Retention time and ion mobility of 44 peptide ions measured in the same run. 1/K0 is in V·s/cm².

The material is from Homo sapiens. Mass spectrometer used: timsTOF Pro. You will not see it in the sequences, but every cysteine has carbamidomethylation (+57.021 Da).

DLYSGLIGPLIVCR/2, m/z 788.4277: 95.8 min, 1/K0 1.035
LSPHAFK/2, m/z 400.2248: 18.0 min, 1/K0 0.775
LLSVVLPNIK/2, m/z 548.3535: 72.8 min, 1/K0 0.882
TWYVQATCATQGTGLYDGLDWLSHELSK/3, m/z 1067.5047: 100.9 min, 1/K0 1.089
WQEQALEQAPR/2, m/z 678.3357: 40.6 min, 1/K0 0.961
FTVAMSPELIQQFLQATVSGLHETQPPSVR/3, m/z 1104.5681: 109.0 min, 1/K0 1.237
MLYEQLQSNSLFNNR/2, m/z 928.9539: 68.4 min, 1/K0 1.157
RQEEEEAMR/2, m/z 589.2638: 4.0 min, 1/K0 0.891
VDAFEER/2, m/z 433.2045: 25.6 min, 1/K0 0.797
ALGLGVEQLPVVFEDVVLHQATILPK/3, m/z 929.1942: 108.8 min, 1/K0 1.019
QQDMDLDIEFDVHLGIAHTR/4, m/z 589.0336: 75.7 min, 1/K0 0.865
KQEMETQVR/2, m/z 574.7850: 10.5 min, 1/K0 0.874
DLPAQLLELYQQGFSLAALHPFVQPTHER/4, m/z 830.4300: 107.2 min, 1/K0 1.023
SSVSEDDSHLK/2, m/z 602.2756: 16.0 min, 1/K0 0.924
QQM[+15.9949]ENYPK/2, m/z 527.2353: 10.1 min, 1/K0 0.870
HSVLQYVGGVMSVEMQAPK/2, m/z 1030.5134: 75.9 min, 1/K0 1.210
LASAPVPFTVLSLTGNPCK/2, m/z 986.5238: 88.0 min, 1/K0 1.199
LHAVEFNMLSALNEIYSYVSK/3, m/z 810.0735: 107.1 min, 1/K0 0.943
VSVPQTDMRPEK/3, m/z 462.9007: 31.5 min, 1/K0 0.770
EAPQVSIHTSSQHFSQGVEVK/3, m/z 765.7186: 40.6 min, 1/K0 1.000
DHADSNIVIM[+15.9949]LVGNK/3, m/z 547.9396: 61.1 min, 1/K0 0.834
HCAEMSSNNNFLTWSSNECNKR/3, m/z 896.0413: 44.4 min, 1/K0 1.036
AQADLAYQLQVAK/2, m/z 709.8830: 51.5 min, 1/K0 1.017
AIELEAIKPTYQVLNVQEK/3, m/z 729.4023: 69.4 min, 1/K0 1.028
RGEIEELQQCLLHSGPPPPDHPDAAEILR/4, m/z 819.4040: 71.7 min, 1/K0 0.987
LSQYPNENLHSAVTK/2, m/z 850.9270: 33.9 min, 1/K0 1.091
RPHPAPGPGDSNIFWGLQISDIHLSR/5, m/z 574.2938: 75.1 min, 1/K0 0.893
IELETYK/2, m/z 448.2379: 35.9 min, 1/K0 0.802
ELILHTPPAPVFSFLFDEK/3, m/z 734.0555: 102.2 min, 1/K0 0.900
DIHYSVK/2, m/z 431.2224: 21.6 min, 1/K0 0.795
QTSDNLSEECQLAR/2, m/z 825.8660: 36.1 min, 1/K0 1.040
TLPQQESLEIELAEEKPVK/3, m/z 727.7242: 60.2 min, 1/K0 0.995
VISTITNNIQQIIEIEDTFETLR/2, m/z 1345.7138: 107.5 min, 1/K0 1.351
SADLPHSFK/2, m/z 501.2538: 28.1 min, 1/K0 0.845
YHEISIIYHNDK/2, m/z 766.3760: 34.4 min, 1/K0 1.086
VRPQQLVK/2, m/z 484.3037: 19.5 min, 1/K0 0.860
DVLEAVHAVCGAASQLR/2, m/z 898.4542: 73.6 min, 1/K0 1.136
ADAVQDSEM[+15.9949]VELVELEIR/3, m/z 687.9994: 77.8 min, 1/K0 0.948
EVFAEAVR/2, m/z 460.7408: 36.1 min, 1/K0 0.842
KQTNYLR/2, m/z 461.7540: 1.3 min, 1/K0 0.807
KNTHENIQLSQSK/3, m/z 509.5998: 11.9 min, 1/K0 0.787
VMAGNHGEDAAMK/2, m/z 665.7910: 17.7 min, 1/K0 0.962
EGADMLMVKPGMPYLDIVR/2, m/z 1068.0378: 84.7 min, 1/K0 1.257
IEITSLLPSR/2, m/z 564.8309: 69.5 min, 1/K0 0.905